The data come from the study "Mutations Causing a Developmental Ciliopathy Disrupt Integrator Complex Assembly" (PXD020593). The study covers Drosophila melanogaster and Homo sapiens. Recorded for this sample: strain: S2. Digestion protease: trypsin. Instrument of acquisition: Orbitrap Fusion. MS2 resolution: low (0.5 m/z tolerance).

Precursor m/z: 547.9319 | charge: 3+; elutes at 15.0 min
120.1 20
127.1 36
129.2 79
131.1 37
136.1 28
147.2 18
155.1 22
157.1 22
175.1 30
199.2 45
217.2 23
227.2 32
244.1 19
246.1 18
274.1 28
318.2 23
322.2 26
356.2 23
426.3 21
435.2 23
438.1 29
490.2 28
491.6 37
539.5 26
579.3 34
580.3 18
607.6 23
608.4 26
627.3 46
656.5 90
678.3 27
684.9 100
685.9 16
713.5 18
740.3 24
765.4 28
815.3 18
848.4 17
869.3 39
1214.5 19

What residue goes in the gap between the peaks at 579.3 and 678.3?
The separation is 99.0, consistent with valine (V) at residue mass 99.1.

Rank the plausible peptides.
1) IC(cam)GPPSSQHVAGEFR	very strong, 99%

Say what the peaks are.
120.1 immonium F, 157.1 y1-H2O, 175.1 y1, 246.1 a2, 274.1 b2, 322.2 y2, 438.1 y12+++, 490.2 y4-H2O, 579.3 y5, 656.5 y12++, 678.3 y6, 684.9 y13++, 815.3 y7, 1214.5 y11